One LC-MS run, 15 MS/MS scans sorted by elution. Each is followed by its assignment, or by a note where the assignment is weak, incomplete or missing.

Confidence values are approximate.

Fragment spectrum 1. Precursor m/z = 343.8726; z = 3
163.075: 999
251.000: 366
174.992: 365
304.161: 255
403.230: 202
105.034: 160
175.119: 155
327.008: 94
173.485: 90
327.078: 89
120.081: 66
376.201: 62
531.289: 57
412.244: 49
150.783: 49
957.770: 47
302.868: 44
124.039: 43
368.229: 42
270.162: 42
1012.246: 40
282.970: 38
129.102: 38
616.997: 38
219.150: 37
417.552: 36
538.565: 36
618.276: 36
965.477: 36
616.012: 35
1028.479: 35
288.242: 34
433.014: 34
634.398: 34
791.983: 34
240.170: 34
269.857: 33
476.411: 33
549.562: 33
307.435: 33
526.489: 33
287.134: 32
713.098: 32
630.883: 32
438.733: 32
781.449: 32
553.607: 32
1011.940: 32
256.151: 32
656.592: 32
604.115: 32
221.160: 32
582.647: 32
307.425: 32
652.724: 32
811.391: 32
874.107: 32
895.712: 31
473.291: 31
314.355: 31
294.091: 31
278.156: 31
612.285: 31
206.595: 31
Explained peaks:
- 175.119: y1
- 304.161: y2
- 403.230: y3
- 531.289: y5
- 129.102: b2²⁺
- 287.134: y2-NH3
- 240.170: b2-NH3
- 270.162: b5-NH3²⁺
First choice: KKLEGAVER (0.80); else other (0.20)

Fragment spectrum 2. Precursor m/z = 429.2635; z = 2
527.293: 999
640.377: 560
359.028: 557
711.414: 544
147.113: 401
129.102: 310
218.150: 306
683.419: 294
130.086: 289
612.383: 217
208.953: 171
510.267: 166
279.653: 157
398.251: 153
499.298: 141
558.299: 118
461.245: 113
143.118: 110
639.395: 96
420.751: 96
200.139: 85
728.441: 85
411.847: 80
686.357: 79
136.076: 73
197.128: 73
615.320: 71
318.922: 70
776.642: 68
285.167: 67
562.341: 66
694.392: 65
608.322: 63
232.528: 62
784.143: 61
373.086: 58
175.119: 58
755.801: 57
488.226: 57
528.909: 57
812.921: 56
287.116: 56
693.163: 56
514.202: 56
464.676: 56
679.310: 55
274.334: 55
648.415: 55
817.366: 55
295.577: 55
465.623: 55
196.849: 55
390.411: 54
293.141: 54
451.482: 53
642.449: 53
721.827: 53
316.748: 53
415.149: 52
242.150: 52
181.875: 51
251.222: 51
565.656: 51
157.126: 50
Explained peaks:
- 147.113: y1
- 218.150: y2
- 285.167: b2
- 398.251: b3
- 527.293: b4
- 640.377: b5
- 711.414: b6
- 129.102: y1-H2O
- 130.086: y1-NH3
- 200.139: y2-H2O
- 510.267: b4-NH3
- 694.392: b6-NH3
- 499.298: a4
- 612.383: a5
- 683.419: a6
- 420.751: precursor-NH3²⁺
- 242.150: QI internal
First choice: RQIEIAK (0.70); else other (0.30)

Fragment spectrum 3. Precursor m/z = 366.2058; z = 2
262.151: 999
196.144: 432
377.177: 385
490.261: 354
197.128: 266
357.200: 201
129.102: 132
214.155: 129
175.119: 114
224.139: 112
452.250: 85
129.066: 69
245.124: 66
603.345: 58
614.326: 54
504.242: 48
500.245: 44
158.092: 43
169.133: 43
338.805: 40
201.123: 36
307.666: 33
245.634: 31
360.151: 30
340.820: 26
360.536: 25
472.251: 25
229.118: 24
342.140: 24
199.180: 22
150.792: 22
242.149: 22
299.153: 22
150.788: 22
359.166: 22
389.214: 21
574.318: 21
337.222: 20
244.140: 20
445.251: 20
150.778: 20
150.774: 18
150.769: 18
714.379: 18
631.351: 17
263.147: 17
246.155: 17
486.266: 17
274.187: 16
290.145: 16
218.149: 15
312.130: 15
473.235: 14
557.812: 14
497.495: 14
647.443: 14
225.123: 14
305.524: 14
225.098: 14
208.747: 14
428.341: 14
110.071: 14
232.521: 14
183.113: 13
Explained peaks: -
First choice: none found

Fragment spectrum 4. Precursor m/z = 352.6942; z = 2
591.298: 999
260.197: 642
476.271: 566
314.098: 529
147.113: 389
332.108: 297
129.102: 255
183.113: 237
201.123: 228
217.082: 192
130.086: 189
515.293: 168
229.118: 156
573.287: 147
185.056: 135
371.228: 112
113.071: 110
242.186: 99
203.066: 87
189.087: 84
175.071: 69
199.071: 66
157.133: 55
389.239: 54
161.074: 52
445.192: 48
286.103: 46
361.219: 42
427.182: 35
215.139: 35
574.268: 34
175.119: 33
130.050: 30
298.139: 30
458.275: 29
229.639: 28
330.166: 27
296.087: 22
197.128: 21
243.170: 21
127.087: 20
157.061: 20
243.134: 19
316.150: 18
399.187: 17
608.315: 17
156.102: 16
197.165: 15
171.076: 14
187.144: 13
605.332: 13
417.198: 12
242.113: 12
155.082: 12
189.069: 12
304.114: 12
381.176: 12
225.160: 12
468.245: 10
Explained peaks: -
First choice: no peptide assigned

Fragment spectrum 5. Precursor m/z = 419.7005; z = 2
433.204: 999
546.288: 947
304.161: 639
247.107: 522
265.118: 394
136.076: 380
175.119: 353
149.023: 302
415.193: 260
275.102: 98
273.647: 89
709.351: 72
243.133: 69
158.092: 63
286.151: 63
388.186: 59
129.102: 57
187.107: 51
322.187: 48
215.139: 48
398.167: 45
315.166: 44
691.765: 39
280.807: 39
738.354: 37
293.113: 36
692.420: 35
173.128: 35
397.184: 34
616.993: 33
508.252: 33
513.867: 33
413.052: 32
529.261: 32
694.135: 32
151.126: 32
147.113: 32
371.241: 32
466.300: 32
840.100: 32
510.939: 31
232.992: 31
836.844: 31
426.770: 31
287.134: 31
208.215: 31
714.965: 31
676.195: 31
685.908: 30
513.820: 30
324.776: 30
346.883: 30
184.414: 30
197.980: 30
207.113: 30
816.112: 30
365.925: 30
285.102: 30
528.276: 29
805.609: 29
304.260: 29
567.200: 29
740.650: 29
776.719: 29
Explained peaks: -
First choice: unknown

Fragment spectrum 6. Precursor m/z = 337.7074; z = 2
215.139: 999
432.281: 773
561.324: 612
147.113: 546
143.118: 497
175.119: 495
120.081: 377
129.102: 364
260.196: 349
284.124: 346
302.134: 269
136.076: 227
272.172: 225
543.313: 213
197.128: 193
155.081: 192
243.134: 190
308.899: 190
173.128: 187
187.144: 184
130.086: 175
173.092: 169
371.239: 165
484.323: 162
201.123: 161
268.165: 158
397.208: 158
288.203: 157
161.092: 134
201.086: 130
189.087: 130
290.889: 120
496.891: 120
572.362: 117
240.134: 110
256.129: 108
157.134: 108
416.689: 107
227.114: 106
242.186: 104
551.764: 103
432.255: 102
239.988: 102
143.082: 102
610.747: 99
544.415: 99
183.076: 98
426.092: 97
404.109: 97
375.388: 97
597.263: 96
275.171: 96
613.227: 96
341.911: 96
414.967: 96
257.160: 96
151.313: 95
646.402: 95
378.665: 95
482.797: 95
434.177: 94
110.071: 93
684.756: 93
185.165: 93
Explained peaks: -
First choice: unknown

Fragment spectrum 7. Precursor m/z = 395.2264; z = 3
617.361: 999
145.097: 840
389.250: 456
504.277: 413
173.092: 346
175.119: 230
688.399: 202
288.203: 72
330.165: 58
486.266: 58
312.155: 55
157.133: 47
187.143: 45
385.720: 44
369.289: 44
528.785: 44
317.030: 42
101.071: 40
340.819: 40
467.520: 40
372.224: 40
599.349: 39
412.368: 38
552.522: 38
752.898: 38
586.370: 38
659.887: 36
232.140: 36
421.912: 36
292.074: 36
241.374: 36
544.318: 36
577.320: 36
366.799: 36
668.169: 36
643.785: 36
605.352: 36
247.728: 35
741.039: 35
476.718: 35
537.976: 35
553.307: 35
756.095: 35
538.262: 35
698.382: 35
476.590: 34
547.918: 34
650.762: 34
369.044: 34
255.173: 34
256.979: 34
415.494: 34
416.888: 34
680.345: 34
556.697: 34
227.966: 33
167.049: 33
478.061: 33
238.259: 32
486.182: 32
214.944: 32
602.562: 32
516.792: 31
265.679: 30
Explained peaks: -
First choice: no confident match

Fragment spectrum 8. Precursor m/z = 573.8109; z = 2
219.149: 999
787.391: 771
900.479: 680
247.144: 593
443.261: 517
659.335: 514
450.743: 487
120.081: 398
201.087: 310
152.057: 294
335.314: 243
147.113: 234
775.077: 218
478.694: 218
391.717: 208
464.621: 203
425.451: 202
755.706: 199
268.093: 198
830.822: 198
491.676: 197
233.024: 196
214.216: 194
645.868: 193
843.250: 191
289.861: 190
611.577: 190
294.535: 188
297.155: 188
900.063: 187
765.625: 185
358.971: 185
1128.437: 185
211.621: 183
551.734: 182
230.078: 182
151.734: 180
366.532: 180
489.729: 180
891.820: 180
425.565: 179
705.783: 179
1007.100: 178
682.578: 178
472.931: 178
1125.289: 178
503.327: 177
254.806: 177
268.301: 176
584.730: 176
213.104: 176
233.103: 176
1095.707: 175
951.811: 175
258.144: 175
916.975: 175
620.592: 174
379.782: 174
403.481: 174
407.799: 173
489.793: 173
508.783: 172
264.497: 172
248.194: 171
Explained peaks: -
First choice: not identified

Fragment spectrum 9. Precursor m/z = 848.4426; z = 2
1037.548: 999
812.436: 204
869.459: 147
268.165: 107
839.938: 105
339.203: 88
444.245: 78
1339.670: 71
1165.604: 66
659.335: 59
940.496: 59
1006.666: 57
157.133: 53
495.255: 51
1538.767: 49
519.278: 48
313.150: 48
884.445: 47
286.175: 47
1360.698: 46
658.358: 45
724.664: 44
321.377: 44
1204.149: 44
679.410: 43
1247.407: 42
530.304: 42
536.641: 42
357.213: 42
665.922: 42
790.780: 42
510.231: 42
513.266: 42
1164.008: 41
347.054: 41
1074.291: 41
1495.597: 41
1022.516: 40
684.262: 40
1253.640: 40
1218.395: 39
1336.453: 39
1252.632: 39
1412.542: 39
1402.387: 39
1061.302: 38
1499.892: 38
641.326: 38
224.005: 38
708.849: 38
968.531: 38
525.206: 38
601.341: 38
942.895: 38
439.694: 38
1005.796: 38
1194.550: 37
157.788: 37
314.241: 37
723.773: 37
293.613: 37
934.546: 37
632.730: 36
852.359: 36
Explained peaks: -
First choice: unassigned

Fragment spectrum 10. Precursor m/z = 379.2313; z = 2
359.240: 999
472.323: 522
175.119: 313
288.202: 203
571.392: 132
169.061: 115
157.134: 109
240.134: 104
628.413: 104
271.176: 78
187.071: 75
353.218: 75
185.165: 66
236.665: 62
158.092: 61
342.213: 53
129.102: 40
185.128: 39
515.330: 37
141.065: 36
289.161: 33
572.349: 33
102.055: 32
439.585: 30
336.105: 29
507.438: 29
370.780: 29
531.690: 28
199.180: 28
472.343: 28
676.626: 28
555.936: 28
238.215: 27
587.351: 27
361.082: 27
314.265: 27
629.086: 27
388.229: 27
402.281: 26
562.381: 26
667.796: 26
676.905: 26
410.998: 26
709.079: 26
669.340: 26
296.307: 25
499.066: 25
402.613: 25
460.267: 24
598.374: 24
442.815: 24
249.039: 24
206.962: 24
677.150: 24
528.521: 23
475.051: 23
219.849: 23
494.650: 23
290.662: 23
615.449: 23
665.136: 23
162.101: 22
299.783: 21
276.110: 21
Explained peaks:
- 175.119: y1
- 288.202: y2
- 359.240: y3
- 472.323: y4
- 236.665: y4²⁺
- 571.392: y5
- 628.413: y6
- 187.071: b2
- 158.092: y1-NH3
- 271.176: y2-NH3
- 342.213: y3-NH3
- 169.061: b2-H2O
- 102.055: a1
- 157.134: IA-CO internal
- 185.128: IA internal
First choice: EGVIALR (0.50); else EGVLALR (0.50)
I/L variants: identical fragment masses.

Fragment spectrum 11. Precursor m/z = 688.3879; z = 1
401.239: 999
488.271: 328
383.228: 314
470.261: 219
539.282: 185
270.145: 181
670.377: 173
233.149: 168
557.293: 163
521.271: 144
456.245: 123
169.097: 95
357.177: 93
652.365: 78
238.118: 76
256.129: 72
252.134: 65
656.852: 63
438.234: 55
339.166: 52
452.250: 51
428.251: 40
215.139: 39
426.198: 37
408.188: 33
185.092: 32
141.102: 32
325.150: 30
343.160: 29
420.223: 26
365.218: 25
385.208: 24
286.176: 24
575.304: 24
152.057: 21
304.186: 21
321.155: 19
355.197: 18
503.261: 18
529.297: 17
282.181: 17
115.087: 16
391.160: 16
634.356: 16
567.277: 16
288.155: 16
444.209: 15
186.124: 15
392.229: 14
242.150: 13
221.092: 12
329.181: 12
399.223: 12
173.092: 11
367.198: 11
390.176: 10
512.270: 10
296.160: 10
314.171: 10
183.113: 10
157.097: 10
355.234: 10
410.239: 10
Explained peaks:
- 185.092: b2
- 256.129: b3
- 343.160: b4
- 456.245: b5
- 325.150: b4-H2O
- 438.234: b5-H2O
- 157.097: a2
- 428.251: a5
First choice: SPASLGR picked at isotope +1 (0.80); else other (0.20)

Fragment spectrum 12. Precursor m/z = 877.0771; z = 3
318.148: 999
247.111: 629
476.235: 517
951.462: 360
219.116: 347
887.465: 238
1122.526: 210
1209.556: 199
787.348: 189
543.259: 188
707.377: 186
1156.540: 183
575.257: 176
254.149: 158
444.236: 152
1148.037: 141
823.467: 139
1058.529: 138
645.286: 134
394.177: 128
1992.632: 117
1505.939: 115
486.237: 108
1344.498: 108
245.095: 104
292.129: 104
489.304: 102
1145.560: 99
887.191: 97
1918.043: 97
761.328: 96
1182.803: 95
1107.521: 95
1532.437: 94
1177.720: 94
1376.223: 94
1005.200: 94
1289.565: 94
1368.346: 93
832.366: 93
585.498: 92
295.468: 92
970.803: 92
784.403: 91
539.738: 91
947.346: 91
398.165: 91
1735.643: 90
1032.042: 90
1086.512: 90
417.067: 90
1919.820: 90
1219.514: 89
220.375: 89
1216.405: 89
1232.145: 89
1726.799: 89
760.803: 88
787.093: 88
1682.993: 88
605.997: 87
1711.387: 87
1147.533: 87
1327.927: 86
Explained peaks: -
First choice: none found

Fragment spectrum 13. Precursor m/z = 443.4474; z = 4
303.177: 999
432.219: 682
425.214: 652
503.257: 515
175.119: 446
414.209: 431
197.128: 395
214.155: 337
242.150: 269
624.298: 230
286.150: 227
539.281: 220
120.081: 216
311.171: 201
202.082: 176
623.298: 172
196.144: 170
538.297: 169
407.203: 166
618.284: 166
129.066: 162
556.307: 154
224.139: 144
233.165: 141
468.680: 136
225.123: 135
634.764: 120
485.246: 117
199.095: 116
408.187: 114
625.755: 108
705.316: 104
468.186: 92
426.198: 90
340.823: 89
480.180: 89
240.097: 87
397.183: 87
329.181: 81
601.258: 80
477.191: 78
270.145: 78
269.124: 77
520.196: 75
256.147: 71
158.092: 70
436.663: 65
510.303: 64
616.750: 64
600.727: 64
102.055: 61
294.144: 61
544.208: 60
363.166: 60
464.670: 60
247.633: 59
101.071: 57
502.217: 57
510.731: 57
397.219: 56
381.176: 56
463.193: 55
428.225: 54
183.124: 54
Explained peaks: -
First choice: no peptide assigned

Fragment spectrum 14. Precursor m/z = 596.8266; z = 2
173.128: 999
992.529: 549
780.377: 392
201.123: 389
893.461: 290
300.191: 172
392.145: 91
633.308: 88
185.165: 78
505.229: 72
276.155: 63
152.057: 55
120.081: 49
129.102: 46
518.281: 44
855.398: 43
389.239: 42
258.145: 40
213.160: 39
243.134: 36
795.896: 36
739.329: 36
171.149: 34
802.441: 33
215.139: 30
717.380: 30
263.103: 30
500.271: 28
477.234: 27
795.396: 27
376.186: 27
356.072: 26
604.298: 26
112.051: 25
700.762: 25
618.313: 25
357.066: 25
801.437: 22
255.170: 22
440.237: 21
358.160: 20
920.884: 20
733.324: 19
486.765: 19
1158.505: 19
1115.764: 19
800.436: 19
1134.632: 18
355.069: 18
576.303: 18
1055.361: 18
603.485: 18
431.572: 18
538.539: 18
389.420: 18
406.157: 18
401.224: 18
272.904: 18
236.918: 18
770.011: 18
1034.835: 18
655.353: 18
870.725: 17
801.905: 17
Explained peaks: -
First choice: unassigned

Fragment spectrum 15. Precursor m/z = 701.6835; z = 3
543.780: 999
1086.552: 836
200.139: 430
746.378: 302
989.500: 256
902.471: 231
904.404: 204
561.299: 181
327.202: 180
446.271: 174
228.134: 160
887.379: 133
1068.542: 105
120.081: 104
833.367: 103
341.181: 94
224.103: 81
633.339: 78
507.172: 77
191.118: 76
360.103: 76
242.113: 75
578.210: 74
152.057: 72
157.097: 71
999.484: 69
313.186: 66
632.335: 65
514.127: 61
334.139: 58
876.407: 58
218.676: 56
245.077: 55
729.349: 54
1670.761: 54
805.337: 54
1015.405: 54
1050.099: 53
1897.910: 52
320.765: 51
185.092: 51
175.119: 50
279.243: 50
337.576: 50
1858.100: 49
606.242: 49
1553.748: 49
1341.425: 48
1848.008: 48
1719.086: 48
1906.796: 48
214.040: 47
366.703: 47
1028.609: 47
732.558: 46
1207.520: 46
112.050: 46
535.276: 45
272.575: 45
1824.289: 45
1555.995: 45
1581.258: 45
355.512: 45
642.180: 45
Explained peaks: -
First choice: no peptide assigned

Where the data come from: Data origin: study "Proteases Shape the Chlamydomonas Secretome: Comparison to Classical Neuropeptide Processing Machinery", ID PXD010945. Taxonomy: Chlamydomonas reinhardtii. Conditions of this sample: material: soluble secretome of mating gametes; extract: SDS-PAGE gel slice, tryptic digest. The enzyme used for digestion was trypsin. The mass spectrometer used for acquisition was Orbitrap Fusion.